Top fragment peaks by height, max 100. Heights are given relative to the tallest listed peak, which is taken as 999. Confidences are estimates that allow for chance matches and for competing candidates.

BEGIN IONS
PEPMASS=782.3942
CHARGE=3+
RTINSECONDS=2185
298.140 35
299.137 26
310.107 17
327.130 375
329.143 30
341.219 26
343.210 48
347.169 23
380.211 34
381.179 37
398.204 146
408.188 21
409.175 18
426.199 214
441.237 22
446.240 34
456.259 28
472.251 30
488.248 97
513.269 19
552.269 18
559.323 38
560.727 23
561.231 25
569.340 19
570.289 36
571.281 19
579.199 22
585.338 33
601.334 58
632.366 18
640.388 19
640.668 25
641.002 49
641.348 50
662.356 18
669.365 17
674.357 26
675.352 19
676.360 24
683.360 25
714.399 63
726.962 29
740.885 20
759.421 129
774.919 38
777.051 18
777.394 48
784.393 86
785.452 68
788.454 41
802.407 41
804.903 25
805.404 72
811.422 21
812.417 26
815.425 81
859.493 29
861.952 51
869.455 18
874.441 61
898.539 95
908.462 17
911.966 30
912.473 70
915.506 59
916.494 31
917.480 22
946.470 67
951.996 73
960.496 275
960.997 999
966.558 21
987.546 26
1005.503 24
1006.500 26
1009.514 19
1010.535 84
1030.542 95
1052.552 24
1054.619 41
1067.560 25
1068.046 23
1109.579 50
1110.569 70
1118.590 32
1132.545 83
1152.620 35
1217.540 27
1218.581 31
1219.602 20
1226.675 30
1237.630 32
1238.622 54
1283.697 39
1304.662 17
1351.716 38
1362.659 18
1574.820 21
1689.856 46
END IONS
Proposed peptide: DPNVPTIEELQGHLQDIVDGR
Reliability: almost certain
Chemical formula: C100H161N29O36; Mass error: -2.2 ppm; Taxon: Myxococcus xanthus
Assigned peaks:
299.137	a3
310.107	b3-NH3
327.130	b3
347.169	y3
398.204	a4
408.188	b4-H2O
409.175	b4-NH3
426.199	b4
441.237	internal-PTIE
446.240	y4
559.323	y5
674.357	y6
683.360	internal-PTIEEL
784.393	y7-H2O
802.407	y7
804.903	y14^2
911.966	y16^2
915.506	y8
951.996	y17-NH3^2
960.496	y17^2
1052.552	y9
1109.579	y10
1219.602	b11-NH3
1237.630	y11

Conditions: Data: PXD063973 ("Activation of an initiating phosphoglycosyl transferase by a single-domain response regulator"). Material from Myxococcus xanthus DK 1622 was analysed. Sample conditions: strain: DK1622 background; material: cells. Digestion protease: trypsin. These are HCD spectra acquired on Orbitrap Exploris 480.